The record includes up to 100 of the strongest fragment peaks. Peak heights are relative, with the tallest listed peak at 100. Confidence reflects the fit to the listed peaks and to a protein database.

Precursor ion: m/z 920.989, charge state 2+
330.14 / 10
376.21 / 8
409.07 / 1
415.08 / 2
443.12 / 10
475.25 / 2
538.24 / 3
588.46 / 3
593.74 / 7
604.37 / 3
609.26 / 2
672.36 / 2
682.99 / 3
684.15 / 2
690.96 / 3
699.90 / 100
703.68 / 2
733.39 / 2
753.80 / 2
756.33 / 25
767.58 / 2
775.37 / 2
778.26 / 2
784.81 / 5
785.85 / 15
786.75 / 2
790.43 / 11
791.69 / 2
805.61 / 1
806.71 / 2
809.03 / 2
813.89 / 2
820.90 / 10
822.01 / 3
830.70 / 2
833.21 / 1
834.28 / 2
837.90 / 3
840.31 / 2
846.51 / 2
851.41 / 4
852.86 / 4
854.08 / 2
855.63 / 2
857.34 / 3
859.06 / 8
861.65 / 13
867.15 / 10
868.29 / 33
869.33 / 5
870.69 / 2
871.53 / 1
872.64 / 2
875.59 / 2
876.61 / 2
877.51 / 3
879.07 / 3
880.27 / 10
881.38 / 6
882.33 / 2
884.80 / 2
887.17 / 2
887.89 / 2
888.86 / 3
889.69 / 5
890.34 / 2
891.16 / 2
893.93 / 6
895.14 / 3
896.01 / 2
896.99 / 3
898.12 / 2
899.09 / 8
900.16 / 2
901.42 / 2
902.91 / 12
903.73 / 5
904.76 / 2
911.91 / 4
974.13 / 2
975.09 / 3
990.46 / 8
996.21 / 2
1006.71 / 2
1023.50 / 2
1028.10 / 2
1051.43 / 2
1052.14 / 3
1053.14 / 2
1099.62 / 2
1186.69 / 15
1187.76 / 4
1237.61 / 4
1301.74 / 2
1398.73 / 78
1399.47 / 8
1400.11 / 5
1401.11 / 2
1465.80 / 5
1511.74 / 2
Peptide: TVEIPDPVEAGEEVK[TMT6plex], 99%
Formula: C78[13C]4H134N17[15N]O29
Calculated mass: 1839.9669 Da
Intensity explained: 53%
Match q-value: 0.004
From protein: Protein-glutamine gamma-glutamyltransferase 2 (TGM2, P21980)
Measured neutral mass: 1839.963 Da
Order not fixed by the main ion series: P5-D6, P7-V8, E9-A10, G11-E12
Peaks accounted for: 330.14: b3; 376.21: y1; 443.12: b4; 475.25: y2; 604.37: y3; 699.90: y11^2; 756.33: y12^2; 790.43: y5; 820.90: y13^2; 851.41: b8; 861.65: y6 or y14-H2O^2; 870.69: y14^2; 990.46: y7; 1023.50: a10; 1051.43: b10; 1186.69: y9; 1187.76: y9 iso1; 1237.61: b12; 1398.73: y11; 1465.80: b14

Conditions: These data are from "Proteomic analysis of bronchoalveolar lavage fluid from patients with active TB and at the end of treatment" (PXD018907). Taxonomy: Homo sapiens. Exploratory study of the host proteome in bronchoalveolar lavage fluid supernatant from tuberculosis patients, comparing active pretreatment TB cases with clinically cured patients at the end of standard 6-month therapy (one of whom later relapsed). All ten patient samples were multiplexed in a single TMT 10-plex set and fractionated into 10 fractions before LC-MS. Digest: trypsin. Instrument used: Orbitrap Fusion Lumos. Fragmentation used: CID. Low-resolution MS/MS; allow 0.5 m/z on fragment masses.